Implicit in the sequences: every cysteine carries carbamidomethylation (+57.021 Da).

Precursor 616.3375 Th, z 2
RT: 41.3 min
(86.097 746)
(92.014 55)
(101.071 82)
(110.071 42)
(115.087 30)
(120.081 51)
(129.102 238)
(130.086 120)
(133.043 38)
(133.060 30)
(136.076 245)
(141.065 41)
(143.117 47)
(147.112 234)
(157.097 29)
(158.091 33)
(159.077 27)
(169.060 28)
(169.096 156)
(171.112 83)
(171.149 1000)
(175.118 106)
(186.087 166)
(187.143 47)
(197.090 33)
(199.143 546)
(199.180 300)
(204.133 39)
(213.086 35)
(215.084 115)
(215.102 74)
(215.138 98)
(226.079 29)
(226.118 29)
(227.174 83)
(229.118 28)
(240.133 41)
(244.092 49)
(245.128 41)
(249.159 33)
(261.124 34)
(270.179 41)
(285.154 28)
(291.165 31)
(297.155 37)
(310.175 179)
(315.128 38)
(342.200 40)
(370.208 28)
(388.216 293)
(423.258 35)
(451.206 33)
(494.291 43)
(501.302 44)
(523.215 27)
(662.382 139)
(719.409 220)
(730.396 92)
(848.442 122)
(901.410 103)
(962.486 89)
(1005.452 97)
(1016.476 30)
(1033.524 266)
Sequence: VVANEGPAALYK
How sure: confident
Elemental formula: C56H90N14O17
Theoretical neutral mass: 1230.6608 Da
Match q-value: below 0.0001
Precursor neutral mass: 1230.660 Da
Order not shown by the fragments: P7-A8
What each peak is:
- imm L/I, 86.10
- y1-H2O, 129.10
- y1-NH3, 130.09
- imm Y, 136.08
- int. VA-CO, 143.12
- y1, 147.11
- int. AN-CO, 158.09
- int. PA, 169.10
- int. VA, 171.11
- a2, 171.15
- int. AN, 186.09
- b2, 199.14
- int. NE-H2O, 226.08
- int. GPA, 226.12
- int. PAA, 240.13
- int. NE, 244.09
- b3, 270.18
- int. VAN, 285.15
- int. GPAA, 297.16
- y2, 310.18
- int. ANE, 315.13
- y3, 423.26
- y4, 494.29
- y6, 662.38
- y7, 719.41
- y8, 848.44
- y9, 962.49
- y10, 1033.52

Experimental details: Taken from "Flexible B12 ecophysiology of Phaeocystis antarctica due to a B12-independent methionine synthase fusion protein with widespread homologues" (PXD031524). Organism(s): Phaeocystis antarctica. The digestion used trypsin. Instrument = Q Exactive.